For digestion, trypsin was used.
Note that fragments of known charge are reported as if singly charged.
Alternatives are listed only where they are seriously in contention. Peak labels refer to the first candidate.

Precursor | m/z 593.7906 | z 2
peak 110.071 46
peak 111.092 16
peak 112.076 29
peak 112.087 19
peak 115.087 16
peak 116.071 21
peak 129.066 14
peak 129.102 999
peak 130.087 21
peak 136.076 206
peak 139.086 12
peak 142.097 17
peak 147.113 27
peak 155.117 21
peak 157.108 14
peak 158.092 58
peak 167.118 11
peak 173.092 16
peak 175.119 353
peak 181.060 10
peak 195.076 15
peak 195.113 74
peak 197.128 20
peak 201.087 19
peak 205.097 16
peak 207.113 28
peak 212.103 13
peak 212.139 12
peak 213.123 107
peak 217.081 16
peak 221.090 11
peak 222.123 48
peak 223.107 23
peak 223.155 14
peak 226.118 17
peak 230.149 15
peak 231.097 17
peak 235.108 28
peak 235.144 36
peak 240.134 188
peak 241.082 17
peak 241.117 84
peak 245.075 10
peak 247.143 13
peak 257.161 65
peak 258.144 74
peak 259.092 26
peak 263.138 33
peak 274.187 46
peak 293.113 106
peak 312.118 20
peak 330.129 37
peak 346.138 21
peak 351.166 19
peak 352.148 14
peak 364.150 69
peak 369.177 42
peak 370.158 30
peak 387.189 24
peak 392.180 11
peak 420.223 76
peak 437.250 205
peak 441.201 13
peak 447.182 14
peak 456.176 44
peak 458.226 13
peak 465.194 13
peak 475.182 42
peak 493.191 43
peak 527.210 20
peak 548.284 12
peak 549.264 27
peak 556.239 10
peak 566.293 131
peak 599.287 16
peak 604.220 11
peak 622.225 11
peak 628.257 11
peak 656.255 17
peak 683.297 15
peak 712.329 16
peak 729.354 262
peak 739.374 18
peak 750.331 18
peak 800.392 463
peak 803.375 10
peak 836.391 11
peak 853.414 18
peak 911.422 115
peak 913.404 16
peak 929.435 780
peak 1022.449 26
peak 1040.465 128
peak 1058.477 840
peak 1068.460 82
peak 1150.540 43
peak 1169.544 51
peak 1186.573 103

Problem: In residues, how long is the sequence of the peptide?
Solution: Length: 9 residues.

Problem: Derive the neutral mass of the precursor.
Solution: That works out to 1185.567 Da: (m/z − 1.00728) × 2.

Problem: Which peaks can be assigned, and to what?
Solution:
112.087,imm R-NH3
136.076,imm Y
157.108,y_1-H2O
158.092,y_1-NH3
173.092,internal-EA-CO
175.119,y_1
201.087,internal-EA
207.113,internal-AY-CO
230.149,a_2
231.097,internal-EE-CO
235.108,internal-AY
235.144,internal-YV-CO
240.134,b_2-H2O
241.082,internal-EE-H2O
241.117,b_2-NH3
257.161,y_2-NH3
258.144,b_2
259.092,internal-EE
263.138,internal-YV
274.187,y_2
293.113,internal-YE
312.118,internal-EEA-H2O
330.129,internal-EEA
346.138,internal-EAY-H2O
364.150,internal-EAY
369.177,b_3-H2O
370.158,b_3-NH3
387.189,b_3
392.180,internal-EYV
420.223,y_3-NH3
437.250,y_3
441.201,b_4-NH3
456.176,internal-YEY
458.226,b_4
493.191,internal-EEAY
527.210,internal-AYEY
548.284,y_4-H2O
549.264,y_4-NH3
566.293,y_4
712.329,y_5-NH3
729.354,y_5
750.331,b_6
800.392,y_6
911.422,y_7-H2O
929.435,y_7
1040.465,y_8-H2O
1058.477,y_8
1186.573,parent

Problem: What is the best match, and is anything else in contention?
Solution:
  KEEAYEYVR (high, 99%)

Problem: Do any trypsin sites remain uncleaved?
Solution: Uncut after K1; total 1.

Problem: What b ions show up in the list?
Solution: b2, b3, b4 and b6.

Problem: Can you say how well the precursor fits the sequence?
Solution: The theoretical value, m/z 593.7906, yields a relative error of 0.0 ppm.

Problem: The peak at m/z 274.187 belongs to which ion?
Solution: The peak at m/z 274.187 is y_2: the last 2 residues (VR), charge 1+.